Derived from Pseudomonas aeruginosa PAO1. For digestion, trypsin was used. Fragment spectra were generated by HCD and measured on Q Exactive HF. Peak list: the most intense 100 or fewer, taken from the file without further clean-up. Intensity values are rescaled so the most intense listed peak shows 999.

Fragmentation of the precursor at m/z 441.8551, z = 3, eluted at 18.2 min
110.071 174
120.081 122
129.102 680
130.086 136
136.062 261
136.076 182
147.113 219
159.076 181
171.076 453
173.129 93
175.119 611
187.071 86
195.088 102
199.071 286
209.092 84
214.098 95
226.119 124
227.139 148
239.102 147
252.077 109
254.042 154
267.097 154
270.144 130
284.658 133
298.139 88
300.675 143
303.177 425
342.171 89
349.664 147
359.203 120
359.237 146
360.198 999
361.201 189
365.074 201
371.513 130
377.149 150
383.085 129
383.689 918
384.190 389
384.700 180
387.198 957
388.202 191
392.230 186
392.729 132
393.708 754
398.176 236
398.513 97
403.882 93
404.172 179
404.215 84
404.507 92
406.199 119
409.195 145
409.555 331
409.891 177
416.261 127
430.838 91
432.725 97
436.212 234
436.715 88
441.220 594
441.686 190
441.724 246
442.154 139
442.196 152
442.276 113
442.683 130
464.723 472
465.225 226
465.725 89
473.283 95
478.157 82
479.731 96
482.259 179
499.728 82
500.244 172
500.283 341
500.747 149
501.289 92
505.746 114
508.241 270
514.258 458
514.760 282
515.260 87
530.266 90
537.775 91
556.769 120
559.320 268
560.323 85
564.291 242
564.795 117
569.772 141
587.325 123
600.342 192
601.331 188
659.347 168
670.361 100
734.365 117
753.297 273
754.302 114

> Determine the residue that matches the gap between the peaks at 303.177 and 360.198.
The match is glycine (G): gap 57.021, residue mass 57.021.

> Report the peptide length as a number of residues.
The peptide is 12 residues long.

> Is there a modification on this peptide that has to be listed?
Yes. Mods: phosphorylation on S1 and oxidation on M6.

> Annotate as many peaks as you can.
175.119 -> y1, 303.177 -> y3, 360.198 -> y4, 473.283 -> y5, 587.325 -> y6, 734.365 -> y7, 436.212 -> y8 2+, 464.723 -> y9 2+, 514.258 -> y10 2+, 670.361 -> y7-CH4SO, 404.215 -> y8-CH4SO 2+, 432.725 -> y9-CH4SO 2+, 482.259 -> y10-CH4SO 2+, 505.746 -> y10-NH3 2+, 569.772 -> y11-H2O 2+, 199.071 -> b2-H3PO4, 298.139 -> b3-H3PO4, 753.297 -> b7-H3PO4, 377.149 -> b7-H3PO4 2+, 409.195 -> precursor-H3PO4 3+, 110.071 -> imm H, 361.201 -> y4 M+1, 436.715 -> y8 2+ M+1, 465.225 -> y9 2+ M+1, 465.725 -> y9 2+ M+2, 514.760 -> y10 2+ M+1, 515.260 -> y10 2+ M+2, 754.302 -> b7-H3PO4 M+1

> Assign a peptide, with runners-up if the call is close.
S(+79.97)EVGHM(+15.99)NLGAGR
How sure: 99%
Not ruled out: none

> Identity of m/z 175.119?
The peak at m/z 175.119 comes from y1, that is, the last residue (R), charge 1+.

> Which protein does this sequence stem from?
2,3-bisphosphoglycerate-independent phosphoglycerate mutase (gpmI, Q9HU53), residues 64 to 75.